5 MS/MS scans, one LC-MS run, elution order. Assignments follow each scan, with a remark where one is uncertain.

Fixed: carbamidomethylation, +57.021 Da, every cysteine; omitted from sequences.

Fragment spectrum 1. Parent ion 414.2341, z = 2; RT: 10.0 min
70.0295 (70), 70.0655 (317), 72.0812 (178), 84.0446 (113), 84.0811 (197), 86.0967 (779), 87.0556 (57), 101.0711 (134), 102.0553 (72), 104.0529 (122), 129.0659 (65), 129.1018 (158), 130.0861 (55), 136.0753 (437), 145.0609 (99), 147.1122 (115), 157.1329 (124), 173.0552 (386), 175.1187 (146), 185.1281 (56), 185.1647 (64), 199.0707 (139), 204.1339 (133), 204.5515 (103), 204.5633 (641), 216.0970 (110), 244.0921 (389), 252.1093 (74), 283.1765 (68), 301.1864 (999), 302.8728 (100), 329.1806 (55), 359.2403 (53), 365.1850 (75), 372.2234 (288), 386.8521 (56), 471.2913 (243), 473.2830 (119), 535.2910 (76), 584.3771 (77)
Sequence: N(deam)GAIVAPGK
Confidence: 98%
Other candidates: none
Modified residues: deamidation on N1
Monoisotopic mass: 826.4549 Da
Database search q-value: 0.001
Assignments:
- y1 +K, 147.1122
- y2 +G, 204.1339
- y3 +P, 301.1864
- y4 +A, 372.2234
- y5 +V, 471.2913
- y6 +I, 584.3771
- b2 +N(deam)G, 173.0552
- b3 +A, 244.0921
- y1-18, 129.1018
- y1-17, 130.0861
- y3-18, 283.1765
- a2, 145.0609
- a3, 216.0970
- internal GA-28, 101.0711
- internal GA, 129.0659
- internal AI-28, 157.1329
- internal AI, 185.1281
- P immonium, 70.0655
- V immonium, 72.0812
- K-17 immonium, 84.0811
- L/I immonium, 86.0967

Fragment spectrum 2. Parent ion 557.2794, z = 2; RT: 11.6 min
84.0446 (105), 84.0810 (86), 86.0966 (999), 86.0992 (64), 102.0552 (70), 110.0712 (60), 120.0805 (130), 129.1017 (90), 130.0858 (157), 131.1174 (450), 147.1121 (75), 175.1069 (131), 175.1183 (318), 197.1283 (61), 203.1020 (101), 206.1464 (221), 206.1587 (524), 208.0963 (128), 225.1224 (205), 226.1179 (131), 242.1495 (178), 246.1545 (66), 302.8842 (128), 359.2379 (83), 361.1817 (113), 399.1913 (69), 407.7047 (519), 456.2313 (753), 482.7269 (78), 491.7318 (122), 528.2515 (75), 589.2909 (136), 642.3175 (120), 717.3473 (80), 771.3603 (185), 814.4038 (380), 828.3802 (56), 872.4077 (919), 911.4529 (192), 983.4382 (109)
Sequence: LQTEN(-nh3)GELAR
Confidence: 70%
Other candidates: something else, 30%
Assignments:
- y1 +R, 175.1183
- y2 +A, 246.1545
- y3 +L, 359.2379
- y6 +N(-nh3)GE, 642.3175
- y7 +E, 771.3603
- y8 +T, 872.4077
- b2 +LQ, 242.1495
- y9-17, 983.4382
- y9-18^2, 491.7318
- b2-17, 225.1224
- E-18 immonium, 84.0446
- L/I immonium, 86.0966
- E immonium, 102.0552

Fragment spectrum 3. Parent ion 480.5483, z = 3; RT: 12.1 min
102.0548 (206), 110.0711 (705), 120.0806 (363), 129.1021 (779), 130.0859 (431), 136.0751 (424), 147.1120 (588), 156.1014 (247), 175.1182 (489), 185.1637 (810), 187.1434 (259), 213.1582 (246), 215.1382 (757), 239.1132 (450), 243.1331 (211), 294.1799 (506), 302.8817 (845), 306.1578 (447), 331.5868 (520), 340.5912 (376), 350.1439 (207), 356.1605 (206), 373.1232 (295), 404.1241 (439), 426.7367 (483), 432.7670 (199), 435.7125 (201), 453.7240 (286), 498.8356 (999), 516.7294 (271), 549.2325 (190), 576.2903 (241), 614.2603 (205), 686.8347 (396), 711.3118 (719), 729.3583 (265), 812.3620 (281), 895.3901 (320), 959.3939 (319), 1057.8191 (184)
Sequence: LETHM(ox)TPEM(diox)FR
Confidence: 85%
Other candidates: something else, 15%
Modified residues: oxidation on M5 and dioxidation on M9
Monoisotopic mass: 1438.6221 Da
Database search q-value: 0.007
Assignments:
- y1 +R, 175.1182
- y4 +EM(diox)F, 614.2603
- y5 +P, 711.3118
- y5^2, 356.1605
- y6 +T, 812.3620
- y7 +M(ox), 959.3939
- b2 +LE, 243.1331
- y7-64, 895.3901
- a2, 215.1382
- E immonium, 102.0548
- H immonium, 110.0711
- F immonium, 120.0806

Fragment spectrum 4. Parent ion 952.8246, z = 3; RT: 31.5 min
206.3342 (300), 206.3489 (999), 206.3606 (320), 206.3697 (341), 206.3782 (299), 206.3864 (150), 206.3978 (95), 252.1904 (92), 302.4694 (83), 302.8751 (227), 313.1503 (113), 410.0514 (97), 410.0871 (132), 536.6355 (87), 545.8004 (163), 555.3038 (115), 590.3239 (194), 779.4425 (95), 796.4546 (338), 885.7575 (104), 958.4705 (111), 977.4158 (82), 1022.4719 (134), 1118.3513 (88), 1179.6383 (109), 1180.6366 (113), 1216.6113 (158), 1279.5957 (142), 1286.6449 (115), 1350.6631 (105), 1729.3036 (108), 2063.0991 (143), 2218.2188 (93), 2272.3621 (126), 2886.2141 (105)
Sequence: LPLSNSALPSQALGGVASGLGM(ox)QNLNSSR selected as M+1
Confidence: 60%
Other candidates: something else, 40%
Assignments:
- y9, 1022.4719
- y12 +SGL, 1279.5957
- y13 +A, 1350.6631
- b8, 796.4546
- b12, 1179.6383
- y9-64, 958.4705
- y13-64, 1286.6449
- b8-17, 779.4425
- b12 13C, 1180.6366

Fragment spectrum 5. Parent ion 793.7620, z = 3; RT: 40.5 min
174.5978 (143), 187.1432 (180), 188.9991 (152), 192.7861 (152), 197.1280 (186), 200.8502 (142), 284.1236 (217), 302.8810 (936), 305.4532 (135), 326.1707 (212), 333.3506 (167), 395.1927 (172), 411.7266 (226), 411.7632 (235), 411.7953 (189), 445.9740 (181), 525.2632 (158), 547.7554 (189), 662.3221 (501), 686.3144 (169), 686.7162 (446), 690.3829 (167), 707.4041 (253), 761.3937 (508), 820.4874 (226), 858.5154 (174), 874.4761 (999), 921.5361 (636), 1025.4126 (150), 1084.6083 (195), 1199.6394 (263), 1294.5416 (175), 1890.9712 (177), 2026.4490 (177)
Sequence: (+26)-IGVDNHVLPLDCVTLQTFLAK
Confidence: 85%
Other candidates: something else, 15%
Modified residues: an acetaldehyde adduct on the N-terminus
Monoisotopic mass: 2378.2668 Da
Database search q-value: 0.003
Assignments:
- y6, 707.4041
- y7 +L, 820.4874
- y8 +T, 921.5361
- b2 +(+26)-IG, 197.1280
- b5 +VDN, 525.2632
- b6 +H, 662.3221
- b7 +V, 761.3937
- b8 +L, 874.4761
- b10 +PL, 1084.6083
- b11 +D, 1199.6394
- y6-17, 690.3829
- internal PLD, 326.1707
- internal PLDCVT, 686.3144

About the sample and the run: Sample organism: Mus musculus. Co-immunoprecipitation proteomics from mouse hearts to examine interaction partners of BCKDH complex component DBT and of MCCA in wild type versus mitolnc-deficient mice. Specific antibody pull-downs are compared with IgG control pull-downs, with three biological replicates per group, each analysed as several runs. The sample: genotype: wild type; treatment: IgG control pull-down. Enzyme used for proteolysis: trypsin. MS2 spectra: HCD, acquired on Q Exactive.